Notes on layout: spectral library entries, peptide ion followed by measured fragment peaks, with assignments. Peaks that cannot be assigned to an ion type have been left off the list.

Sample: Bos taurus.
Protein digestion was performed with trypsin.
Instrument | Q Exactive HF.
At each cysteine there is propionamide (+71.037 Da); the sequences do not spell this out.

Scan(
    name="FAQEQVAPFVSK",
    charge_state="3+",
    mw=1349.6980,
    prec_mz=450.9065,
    mass=np.array([101.071, 102.055, 120.081, 129.102, 147.112, 234.144, 289.171, 316.165, 333.214, 344.196, 347.170, 386.167, 476.213, 480.281, 577.333, 604.268, 648.370, 703.343]),
    intensity=np.array([27, 17, 41, 40, 24, 30, 35, 25, 25, 23, 16, 11, 21, 19, 100, 35, 22, 12]),
    assignment=["Imm-Q", "Imm-E", "Imm-F", "y1-H2O", "y1", "y2", "y5(2+)", "internal APF", "y3", "internal PFV", "b3", "internal QEQ", "b4", "y4", "y5", "b5", "y6", "b6"]
)
Estimated confidence: 99%

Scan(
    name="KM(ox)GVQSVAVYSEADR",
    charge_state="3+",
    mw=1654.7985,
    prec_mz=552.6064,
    mass=np.array([136.076, 175.119, 315.158, 361.182, 490.222, 577.256, 647.316, 740.319, 746.388, 817.418, 839.380, 910.424]),
    intensity=np.array([59, 86, 21, 25, 21, 77, 28, 100, 22, 31, 30, 41]),
    assignment=["Imm-Y", "y1", "b6-H2O(2+)", "y3", "y4", "y5", "b6", "y6", "b7", "b8", "y7", "y8"]
)
Estimated confidence: 99%